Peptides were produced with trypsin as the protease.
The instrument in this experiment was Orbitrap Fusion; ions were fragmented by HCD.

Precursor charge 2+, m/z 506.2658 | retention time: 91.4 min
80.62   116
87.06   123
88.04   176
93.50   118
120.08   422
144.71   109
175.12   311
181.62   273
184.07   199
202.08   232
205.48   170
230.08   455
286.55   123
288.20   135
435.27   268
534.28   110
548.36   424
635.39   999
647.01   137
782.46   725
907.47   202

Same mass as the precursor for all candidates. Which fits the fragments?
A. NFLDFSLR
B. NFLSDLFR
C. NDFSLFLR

C
Matched ions (b and y): 2 for A, 2 for B and 7 for C.

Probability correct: 0.99
Matched peaks:
- 175.12: y1
- 288.20: y2
- 435.27: y3
- 548.36: y4
- 635.39: y5
- 782.46: y6
- 230.08: b2
- 87.06: a1
- 202.08: a2
- 88.04: immonium D
- 120.08: immonium F